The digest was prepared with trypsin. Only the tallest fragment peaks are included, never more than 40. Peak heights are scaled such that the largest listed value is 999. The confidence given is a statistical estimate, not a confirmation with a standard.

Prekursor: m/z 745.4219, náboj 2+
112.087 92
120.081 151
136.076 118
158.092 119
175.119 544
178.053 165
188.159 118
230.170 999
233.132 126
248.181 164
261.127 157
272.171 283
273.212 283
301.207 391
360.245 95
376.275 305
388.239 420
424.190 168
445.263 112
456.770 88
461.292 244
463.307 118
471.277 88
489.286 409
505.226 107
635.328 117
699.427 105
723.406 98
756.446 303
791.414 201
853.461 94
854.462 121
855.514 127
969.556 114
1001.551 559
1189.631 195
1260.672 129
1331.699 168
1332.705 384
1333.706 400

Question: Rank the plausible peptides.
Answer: [TMT6plex]-ASTPLGVGGFGAAR (confidence 99%)

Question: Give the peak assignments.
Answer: 230.170 = intact tag | 1001.551 = y11 | 175.119 = y1 | 388.239 = b2 | 489.286 = b3 | 301.207 = b1 | 756.446 = b6 | 273.212 = a1 | 461.292 = a3 | 791.414 = y9 | 1189.631 = y13 | 120.081 = Imm-F | 855.514 = b7 | 158.092 = y1-NH3 | 635.328 = y7 | 969.556 = b9 | 699.427 = b5 | 360.245 = a2 | 112.087 = Imm-R-NH3 | 471.277 = b3-H2O

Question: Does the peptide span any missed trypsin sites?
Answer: It has none.

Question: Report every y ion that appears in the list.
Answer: y1, y7, y9, y11 and y13.

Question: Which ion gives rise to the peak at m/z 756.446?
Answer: The peak at m/z 756.446 comes from b6, that is, the first 6 residues (ASTPLG), charge 1+.